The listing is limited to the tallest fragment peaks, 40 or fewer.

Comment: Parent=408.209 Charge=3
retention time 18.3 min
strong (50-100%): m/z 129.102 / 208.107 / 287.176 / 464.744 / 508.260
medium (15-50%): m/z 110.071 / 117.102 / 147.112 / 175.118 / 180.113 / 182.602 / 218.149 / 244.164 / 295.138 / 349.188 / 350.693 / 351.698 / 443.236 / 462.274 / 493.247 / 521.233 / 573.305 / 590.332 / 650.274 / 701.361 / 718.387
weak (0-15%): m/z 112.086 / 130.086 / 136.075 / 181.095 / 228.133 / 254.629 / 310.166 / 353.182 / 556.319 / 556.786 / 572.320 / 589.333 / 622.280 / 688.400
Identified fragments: no assignments
Proposed peptide: none found
Precursor neutral mass: 1221.605 Da

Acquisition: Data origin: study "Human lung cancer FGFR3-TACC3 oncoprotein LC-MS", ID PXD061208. The specimen is from Homo sapiens. Conditions of this sample: strain: A549; material: cell lysate immunoprecipitate; genotype: FGFR3 overexpression; extract: anti-FLAG immunoprecipitation. Protease used: trypsin. Precursors were fragmented using HCD; instrument: Orbitrap Exploris 480.